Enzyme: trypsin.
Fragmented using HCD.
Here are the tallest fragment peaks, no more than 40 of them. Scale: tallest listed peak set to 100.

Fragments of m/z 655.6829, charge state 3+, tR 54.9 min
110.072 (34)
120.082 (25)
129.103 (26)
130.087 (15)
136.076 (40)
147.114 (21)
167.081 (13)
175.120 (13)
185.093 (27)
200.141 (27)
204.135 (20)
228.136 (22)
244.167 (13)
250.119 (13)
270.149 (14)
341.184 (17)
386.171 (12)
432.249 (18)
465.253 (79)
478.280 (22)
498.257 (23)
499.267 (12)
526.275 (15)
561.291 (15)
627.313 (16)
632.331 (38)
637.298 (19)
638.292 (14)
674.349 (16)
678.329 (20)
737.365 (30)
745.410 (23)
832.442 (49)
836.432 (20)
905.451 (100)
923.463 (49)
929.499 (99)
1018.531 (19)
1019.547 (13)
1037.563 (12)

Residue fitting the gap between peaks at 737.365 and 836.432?
The observed gap, 99.067, agrees with the residue mass of valine (V), 99.068.

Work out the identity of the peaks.
147.11 [y1+], 204.14 [y2+], 432.25 [y4+], 561.29 [y5+], 632.33 [y6+], 745.41 [y7+], 832.44 [y8+], 929.50 [y9+], 465.25 [y9++], 228.14 [b2+], 478.28 [b4+], 737.37 [b7+], 836.43 [b8+], 923.46 [b9+], 129.10 [y1-H2O+], 130.09 [y1-NH3+], 905.45 [b9-H2O+], 1018.53 [b10-H2O+], 200.14 [a2+], 167.08 [internal PS-H2O], 185.09 [internal PS], 498.26 [internal PSLAE], 110.07 [Imm-H]

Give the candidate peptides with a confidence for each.
NIIHSGDVSIPSLAEVEGK - 99%

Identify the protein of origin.
2-isopropylmalate synthase (LEU4, P06208), residues 593 to 611.

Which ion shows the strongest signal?
Peak at m/z 905.451, assigned b9-H2O+: the first 9 residues (NIIHSGDVS), charge 1+ after loss of water.

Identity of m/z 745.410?
m/z 745.410: y7+, the last 7 residues (LAEVEGK), charge 1+.

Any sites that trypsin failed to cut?
The peptide contains none.